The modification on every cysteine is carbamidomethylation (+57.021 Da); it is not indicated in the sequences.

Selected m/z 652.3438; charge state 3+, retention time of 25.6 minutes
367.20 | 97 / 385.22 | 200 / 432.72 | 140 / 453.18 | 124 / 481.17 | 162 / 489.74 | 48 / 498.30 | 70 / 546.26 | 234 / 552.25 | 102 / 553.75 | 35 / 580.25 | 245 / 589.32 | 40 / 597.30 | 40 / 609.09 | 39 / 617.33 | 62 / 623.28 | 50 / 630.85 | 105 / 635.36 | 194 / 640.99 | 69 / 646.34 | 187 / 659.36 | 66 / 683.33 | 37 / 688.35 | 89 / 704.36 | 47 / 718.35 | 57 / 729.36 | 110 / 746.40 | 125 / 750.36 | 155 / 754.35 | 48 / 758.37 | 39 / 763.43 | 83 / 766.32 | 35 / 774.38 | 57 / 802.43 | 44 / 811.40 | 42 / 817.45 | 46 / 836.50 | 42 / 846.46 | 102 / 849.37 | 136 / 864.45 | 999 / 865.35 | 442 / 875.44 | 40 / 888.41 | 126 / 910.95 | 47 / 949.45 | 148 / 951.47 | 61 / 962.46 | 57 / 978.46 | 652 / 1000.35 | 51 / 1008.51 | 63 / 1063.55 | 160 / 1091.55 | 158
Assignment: GGDNHVAVDLITQHIHTK (0.99)
PTMs: none
Chemical formula: C84H135N27O27
Monoisotopic mass: 1954.0021 Da
Bond coverage: 9 of 17
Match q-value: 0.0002
Observed mass: 1954.010 Da
Order not fixed by the main ion series: G1-H5, A7-V8, D9-L10, H16-K18
Peak labels:
- 367.20: y3-H2O
- 385.22: y3
- 453.18: a5
- 481.17: b5
- 489.74: b10 2+
- 498.30: y4
- 552.25: a6
- 580.25: b6
- 635.36: y5
- 646.34: parent-H2O 3+
- 729.36: b14 2+
- 746.40: y6-NH3
- 750.36: b8
- 763.43: y6
- 846.46: y7-H2O
- 978.46: b10
- 1063.55: a11
- 1091.55: b11

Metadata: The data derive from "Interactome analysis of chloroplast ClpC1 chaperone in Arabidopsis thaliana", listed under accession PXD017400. organism=Arabidopsis thaliana. Sample details: material: rosette leaf, StrepTactin affinity eluate. Digestion of the proteins employed trypsin. Acquired on Q Exactive.